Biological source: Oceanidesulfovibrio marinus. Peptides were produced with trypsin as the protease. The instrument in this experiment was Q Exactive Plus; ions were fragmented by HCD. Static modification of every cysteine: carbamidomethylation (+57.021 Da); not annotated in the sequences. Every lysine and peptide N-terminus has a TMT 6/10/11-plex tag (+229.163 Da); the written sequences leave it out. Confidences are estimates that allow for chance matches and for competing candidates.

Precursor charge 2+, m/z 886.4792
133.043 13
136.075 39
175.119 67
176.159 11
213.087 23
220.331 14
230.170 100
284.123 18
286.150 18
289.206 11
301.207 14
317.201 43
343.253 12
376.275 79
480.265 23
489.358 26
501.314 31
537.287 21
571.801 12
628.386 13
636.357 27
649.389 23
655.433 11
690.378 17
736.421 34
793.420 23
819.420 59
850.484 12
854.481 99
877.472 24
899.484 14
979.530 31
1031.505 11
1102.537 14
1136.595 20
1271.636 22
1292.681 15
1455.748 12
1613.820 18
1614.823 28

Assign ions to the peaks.
175.119: y1+; 501.314: y4+; 793.420: y6+; 1136.595: y9+; 1292.681: y11+; 1455.748: y12+; 317.201: b1+; 480.265: b2+; 537.287: b3+; 636.357: b4+; 850.484: b6+; 979.530: b7+; 1271.636: b9+; 286.150: y2-NH3+; 289.206: a1+; 877.472: parent-H2O++; 136.075: imm Y; 230.170: tag ion

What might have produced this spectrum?
SYGVTLEYEVVQR [99%]

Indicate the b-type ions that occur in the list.
b1, b2, b3, b4, b6, b7 and b9.

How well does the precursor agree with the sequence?
The deviation from the calculated m/z of 886.4750 is +4.7 ppm.